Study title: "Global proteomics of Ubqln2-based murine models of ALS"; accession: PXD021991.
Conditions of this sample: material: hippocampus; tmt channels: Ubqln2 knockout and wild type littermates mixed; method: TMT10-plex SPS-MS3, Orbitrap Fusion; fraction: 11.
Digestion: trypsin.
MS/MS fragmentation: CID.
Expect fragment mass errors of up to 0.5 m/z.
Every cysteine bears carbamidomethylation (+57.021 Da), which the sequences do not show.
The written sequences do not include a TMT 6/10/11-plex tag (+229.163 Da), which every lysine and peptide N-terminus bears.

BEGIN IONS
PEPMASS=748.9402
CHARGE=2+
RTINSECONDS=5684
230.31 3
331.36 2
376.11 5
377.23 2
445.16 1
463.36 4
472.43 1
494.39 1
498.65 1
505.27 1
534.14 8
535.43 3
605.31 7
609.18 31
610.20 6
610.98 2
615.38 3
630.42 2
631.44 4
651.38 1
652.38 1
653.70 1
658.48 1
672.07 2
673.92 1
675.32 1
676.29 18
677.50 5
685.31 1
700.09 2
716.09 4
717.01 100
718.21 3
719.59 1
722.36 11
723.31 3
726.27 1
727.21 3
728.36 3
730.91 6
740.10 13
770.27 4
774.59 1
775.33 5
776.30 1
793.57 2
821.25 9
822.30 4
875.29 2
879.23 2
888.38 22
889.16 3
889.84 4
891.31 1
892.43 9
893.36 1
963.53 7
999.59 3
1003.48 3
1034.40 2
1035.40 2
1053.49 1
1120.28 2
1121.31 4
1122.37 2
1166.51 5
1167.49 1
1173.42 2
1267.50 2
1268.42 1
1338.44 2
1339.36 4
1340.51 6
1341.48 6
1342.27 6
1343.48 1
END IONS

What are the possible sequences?
TYDLVAAASK - confident

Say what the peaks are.
y1 376.11, y2 463.36, y3 534.14, y4 605.31, b3 609.18, b3 isotope 610.20, y5 676.29, b4 722.36, b4 isotope 723.31, precursor-H2O(2+) 740.10, y6 775.33, y6 isotope 776.30, b5 821.25, b5 isotope 822.30, y7 888.38, b6 892.43, b6 isotope 893.36, b7 963.53, y8 1003.48, b9 1121.31, b9 isotope 1122.37, y9 1166.51, y9 isotope 1167.49

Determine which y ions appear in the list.
y1, y2, y3, y4, y5, y6, y7, y8 and y9.

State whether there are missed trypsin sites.
No site was missed.